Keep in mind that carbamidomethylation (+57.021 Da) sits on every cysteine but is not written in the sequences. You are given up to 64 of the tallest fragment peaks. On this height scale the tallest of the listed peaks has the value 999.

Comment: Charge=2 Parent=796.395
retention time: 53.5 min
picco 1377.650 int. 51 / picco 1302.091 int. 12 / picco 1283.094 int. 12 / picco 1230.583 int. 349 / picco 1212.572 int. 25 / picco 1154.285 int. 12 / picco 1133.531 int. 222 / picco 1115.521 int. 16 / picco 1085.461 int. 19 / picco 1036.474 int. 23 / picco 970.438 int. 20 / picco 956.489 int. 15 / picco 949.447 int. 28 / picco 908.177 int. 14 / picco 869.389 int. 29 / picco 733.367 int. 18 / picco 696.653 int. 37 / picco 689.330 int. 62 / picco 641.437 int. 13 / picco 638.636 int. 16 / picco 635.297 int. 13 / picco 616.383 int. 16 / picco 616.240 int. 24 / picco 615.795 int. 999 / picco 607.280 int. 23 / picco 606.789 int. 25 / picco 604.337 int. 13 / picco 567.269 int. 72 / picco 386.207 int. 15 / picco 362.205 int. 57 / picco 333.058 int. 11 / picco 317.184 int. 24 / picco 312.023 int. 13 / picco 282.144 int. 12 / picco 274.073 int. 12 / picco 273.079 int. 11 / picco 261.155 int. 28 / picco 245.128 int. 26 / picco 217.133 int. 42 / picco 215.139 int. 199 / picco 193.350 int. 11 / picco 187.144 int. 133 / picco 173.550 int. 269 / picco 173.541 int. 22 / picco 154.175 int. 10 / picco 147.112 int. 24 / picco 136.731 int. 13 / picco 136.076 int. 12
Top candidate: TLFPPSSEELETNK
Confidence in the match: firm
Runners-up: -
Chemical formula: C70H110N16O26; Cleavages seen: 9 of 13; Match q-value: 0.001; Neutral mass: 1590.775 Da; Specificity: one end was not made by the enzyme; Order not fixed by the main ion series: T1-L2, S7-E8, E9-E11
Peak annotations:
picco 1377.650 int. 51 y12 / picco 1302.091 int. 12 ? / picco 1283.094 int. 12 ? / picco 1230.583 int. 349 b11 / picco 1212.572 int. 25 b11-H2O / picco 1154.285 int. 12 ? / picco 1133.531 int. 222 y10 / picco 1115.521 int. 16 y10-H2O / picco 1085.461 int. 19 ? / picco 1036.474 int. 23 y9 / picco 970.438 int. 20 ? / picco 956.489 int. 15 ? / picco 949.447 int. 28 y8 / picco 908.177 int. 14 ? / picco 869.389 int. 29 ? / picco 733.367 int. 18 y6 / picco 696.653 int. 37 ? / picco 689.330 int. 62 y12^2 / picco 641.437 int. 13 ? / picco 638.636 int. 16 ? / picco 635.297 int. 13 ? / picco 616.383 int. 16 ? / picco 616.240 int. 24 ? / picco 615.795 int. 999 y11^2 / picco 607.280 int. 23 y11-NH3^2 / picco 606.789 int. 25 y11-H2O^2 / picco 604.337 int. 13 ? / picco 567.269 int. 72 y10^2 / picco 386.207 int. 15 ? / picco 362.205 int. 57 b3 / picco 333.058 int. 11 ? / picco 317.184 int. 24 ? / picco 312.023 int. 13 ? / picco 282.144 int. 12 PPS internal / picco 274.073 int. 12 ? / picco 273.079 int. 11 ? / picco 261.155 int. 28 y2 / picco 245.128 int. 26 FP internal / picco 217.133 int. 42 FP-CO internal / picco 215.139 int. 199 b2 / picco 193.350 int. 11 ? / picco 187.144 int. 133 a2 / picco 173.550 int. 269 ? / picco 173.541 int. 22 ? / picco 154.175 int. 10 ? / picco 147.112 int. 24 y1 / picco 136.731 int. 13 ? / picco 136.076 int. 12 ?

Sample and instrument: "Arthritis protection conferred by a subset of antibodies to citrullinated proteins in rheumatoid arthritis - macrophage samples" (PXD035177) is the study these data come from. Sample organism: Mus musculus. Sample details: material: macrophage protein extract; treatment: LPS stimulation overnight; dose: 500 ng/ml LPS; extract: immunoprecipitation with biotinylated monoclonal antibody. Digest: trypsin. Spectra from Orbitrap Fusion Lumos, fragmentation method HCD.